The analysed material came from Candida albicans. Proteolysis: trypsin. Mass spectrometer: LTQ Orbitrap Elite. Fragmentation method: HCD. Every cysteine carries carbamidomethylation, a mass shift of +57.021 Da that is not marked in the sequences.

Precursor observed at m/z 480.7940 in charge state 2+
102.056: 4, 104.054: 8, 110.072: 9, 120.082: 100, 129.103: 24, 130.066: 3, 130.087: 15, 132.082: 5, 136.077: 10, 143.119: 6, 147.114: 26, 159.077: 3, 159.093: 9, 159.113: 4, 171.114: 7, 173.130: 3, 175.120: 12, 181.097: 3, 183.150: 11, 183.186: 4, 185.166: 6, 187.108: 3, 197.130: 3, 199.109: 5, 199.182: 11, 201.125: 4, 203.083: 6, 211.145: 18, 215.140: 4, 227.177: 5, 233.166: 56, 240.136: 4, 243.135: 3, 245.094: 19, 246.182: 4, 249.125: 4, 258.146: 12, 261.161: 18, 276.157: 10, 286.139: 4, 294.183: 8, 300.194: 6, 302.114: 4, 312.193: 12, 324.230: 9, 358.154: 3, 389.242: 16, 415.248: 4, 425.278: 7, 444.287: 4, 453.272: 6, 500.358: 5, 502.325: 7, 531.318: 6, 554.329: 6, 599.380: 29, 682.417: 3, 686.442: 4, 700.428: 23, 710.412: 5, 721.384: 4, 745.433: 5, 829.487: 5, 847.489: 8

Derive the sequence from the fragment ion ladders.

For precursor m/z 480.7940 and charge 2+: neutral mass 959.573 Da.

y ladder as read from the C-terminus, with water plus a proton (19.018) as the base:
y1 147.114: +128.096 = K
y2 276.157: +129.043 = E
y3 389.242: +113.085 = L/I
y4 502.325: +113.083 = L/I
y5 599.380: +97.055 = P
y6 700.428: +101.048 = T
y7 847.489: +147.061 = F
Gap from the last y ion to MH+: 113.09 = L/I

Peptide: LFTPLLEK | calculated mass: 959.569 Da. These steps cannot tell L from I.

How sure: 99%
Annotated peaks:
147.114 → y1 +K
276.157 → y2 +E
389.242 → y3 +L
502.325 → y4 +L
599.380 → y5 +P
300.194 → y5++
700.428 → y6 +T
847.489 → y7 +F
261.161 → b2 +LF
129.103 → y1-H2O
130.087 → y1-NH3
258.146 → y2-H2O
682.417 → y6-H2O
829.487 → y7-H2O
415.248 → y7-H2O++
233.166 → a2
171.114 → int. TP-CO
181.097 → int. TP-H2O
183.150 → int. PL-CO
199.109 → int. TP
199.182 → int. LL-CO
211.145 → int. PL
215.140 → int. LE-CO
227.177 → int. LL
243.135 → int. LE
249.125 → int. FT
294.183 → int. TPL-H2O
312.193 → int. TPL
324.230 → int. PLL
425.278 → int. TPLL
453.272 → int. PLLE
102.056 → immonium E
120.082 → immonium F